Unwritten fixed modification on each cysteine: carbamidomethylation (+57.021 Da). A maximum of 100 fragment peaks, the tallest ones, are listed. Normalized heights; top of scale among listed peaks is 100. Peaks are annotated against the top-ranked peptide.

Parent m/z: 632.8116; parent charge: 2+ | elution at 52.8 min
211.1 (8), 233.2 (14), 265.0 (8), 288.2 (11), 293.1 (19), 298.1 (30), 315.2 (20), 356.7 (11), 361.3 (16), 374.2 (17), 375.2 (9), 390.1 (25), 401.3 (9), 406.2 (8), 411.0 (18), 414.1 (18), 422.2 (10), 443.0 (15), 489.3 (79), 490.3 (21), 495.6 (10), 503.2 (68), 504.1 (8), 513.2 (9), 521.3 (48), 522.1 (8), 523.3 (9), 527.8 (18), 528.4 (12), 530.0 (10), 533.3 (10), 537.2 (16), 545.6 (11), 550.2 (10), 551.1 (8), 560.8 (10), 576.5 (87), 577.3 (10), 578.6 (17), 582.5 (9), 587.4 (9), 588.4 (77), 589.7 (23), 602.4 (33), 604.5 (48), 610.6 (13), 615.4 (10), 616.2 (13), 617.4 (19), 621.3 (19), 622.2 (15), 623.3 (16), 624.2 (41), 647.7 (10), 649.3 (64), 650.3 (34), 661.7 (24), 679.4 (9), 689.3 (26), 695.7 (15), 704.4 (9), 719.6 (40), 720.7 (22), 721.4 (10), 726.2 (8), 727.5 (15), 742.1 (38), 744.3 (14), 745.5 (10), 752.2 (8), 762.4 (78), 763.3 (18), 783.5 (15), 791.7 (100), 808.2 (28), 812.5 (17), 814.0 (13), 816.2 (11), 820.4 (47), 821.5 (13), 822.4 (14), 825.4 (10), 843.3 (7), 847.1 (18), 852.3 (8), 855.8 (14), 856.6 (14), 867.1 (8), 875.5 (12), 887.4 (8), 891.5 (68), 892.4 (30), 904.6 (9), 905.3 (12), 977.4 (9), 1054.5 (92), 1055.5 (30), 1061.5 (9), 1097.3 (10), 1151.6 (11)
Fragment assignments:
361.3  y2 +WR
521.3  y3 +C
649.3  y4 +Q
762.4  y5 +L
891.5  y6 +E
1054.5  y7 +Y
527.8  y7²⁺
1151.6  y8 +P
576.5  y8²⁺
211.1  b2 +LP
374.2  b3 +Y
887.4  b7-NH3
503.2  b4 or y3-H2O
624.2  p-H2O²⁺
650.3  y4 iso1
763.3  y5 iso1
892.4  y6 iso1
1055.5  y7 iso1
Ranked matches:
1. LPYELQCWR: 99%
Modifications: only the fixed ones | Molecular formula: C58H85N15O15S | Calculated monoisotopic mass: 1263.6070 Da | Mass error: +1.3 ppm | Share of listed intensity explained: 34% | Bonds covered: 7 of 8 | Precursor neutral mass: 1263.609 Da | Order not shown by the fragments: W8-R9

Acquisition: Derived from Cutibacterium granulosum DSM 20700. Proteolysis was carried out with trypsin. Instrument: Orbitrap Fusion Lumos (fragmentation by CID). Fragments were measured at unit resolution, so match them within 0.5 m/z.